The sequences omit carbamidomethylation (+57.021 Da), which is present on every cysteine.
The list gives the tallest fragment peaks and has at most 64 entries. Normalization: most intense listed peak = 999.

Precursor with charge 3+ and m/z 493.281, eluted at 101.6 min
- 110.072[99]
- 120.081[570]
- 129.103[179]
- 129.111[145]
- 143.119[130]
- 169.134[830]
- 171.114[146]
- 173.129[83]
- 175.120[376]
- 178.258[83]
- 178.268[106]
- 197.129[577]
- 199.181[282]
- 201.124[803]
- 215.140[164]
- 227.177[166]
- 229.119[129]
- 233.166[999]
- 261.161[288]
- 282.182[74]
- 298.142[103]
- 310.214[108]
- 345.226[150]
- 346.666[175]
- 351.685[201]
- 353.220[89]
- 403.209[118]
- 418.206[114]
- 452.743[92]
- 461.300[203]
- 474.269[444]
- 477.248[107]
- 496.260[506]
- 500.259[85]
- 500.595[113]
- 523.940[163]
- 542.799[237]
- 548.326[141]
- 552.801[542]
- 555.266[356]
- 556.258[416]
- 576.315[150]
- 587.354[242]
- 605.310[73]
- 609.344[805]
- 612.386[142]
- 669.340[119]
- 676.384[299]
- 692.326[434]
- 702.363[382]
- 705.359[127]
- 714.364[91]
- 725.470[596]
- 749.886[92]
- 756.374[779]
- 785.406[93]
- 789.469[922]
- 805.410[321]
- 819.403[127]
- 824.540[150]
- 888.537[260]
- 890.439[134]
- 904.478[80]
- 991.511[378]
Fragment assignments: {"y1 +R": 175.12, "y3 +NE": 418.21, "y4 +H": 555.27, "y5 +H": 692.33, "y5 2+": 346.67, "y6 +L": 805.41, "y6 2+": 403.21, "y7 +V": 904.48, "y7 2+": 452.74, "y8 +S": 991.51, "y8 2+": 496.26, "y9 2+ +L": 552.80, "y10 2+ +I": 609.34, "b2 +FI": 261.16, "a2": 233.17, "H immonium": 110.07, "F immonium": 120.08}
Possible sequences: {"FIILSVLHHNER": "confident, 99%"}
Cleavages seen: 9 of 11
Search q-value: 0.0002
Organism: Rhizobium etli

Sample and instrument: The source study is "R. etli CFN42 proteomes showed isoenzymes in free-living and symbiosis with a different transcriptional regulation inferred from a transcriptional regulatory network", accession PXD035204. The biological material was derived from Rhizobium etli CFN 42. The sample: strain: CFN42; material: bacteroids from root nodules; setting: symbiosis with Phaseolus vulgaris; time: 18 days post-inoculation. The digestion used trypsin. Data were collected with HCD fragmentation on LTQ.